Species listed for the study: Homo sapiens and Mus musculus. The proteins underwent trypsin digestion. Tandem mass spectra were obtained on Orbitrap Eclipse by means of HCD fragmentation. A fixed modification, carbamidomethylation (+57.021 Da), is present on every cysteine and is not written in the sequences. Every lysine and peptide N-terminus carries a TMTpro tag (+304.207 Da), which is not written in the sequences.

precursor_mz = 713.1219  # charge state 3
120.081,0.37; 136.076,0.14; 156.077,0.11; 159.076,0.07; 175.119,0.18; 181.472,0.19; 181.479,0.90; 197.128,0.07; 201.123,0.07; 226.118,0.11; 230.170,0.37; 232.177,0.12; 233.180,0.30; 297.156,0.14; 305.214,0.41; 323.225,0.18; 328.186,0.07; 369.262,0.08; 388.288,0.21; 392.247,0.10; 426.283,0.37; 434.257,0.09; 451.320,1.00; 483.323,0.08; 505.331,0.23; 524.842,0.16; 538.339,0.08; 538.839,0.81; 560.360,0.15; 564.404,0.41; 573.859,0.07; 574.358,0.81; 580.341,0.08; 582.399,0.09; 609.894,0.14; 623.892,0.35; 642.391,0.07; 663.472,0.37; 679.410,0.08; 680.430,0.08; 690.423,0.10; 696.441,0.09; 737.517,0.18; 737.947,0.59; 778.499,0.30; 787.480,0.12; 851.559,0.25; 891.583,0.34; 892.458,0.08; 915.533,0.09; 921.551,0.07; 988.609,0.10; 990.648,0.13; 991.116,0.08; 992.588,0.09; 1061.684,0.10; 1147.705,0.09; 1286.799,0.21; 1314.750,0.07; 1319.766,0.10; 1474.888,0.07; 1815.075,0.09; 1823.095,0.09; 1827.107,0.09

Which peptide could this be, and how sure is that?
#1 KNPQAVLDVLK (prob. 99%)

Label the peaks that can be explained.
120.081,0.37 ?; 136.076,0.14 ?; 156.077,0.11 ?; 159.076,0.07 ?; 175.119,0.18 ?; 181.472,0.19 ?; 181.479,0.90 ?; 197.128,0.07 ?; 201.123,0.07 ?; 226.118,0.11 int(PQ); 230.170,0.37 ?; 232.177,0.12 ?; 233.180,0.30 ?; 297.156,0.14 int(PQA); 305.214,0.41 cleaved tag; 323.225,0.18 ?; 328.186,0.07 int(VLD); 369.262,0.08 b1^2+; 388.288,0.21 ?; 392.247,0.10 ?; 426.283,0.37 b2^2+; 434.257,0.09 ?; 451.320,1.00 y1; 483.323,0.08 ?; 505.331,0.23 ?; 524.842,0.16 ?; 538.339,0.08 ?; 538.839,0.81 b4^2+; 560.360,0.15 ?; 564.404,0.41 y2; 573.859,0.07 ?; 574.358,0.81 b5^2+; 580.341,0.08 ?; 582.399,0.09 ?; 609.894,0.14 ?; 623.892,0.35 b6^2+; 642.391,0.07 ?; 663.472,0.37 y3; 679.410,0.08 ?; 680.430,0.08 b7^2+; 690.423,0.10 ?; 696.441,0.09 ?; 737.517,0.18 b1; 737.947,0.59 b8^2+; 778.499,0.30 y4; 787.480,0.12 b9^2+; 851.559,0.25 b2; 891.583,0.34 y5; 892.458,0.08 ?; 915.533,0.09 ?; 921.551,0.07 ?; 988.609,0.10 ?; 990.648,0.13 y6; 991.116,0.08 ?; 992.588,0.09 ?; 1061.684,0.10 y7; 1147.705,0.09 b5; 1286.799,0.21 y9; 1314.750,0.07 ?; 1319.766,0.10 ?; 1474.888,0.07 b8; 1815.075,0.09 ?; 1823.095,0.09 ?; 1827.107,0.09 ?

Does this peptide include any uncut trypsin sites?
Cleavage did not occur after K1; the total is 1.

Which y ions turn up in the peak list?
y1, y2, y3, y4, y5, y6, y7 and y9.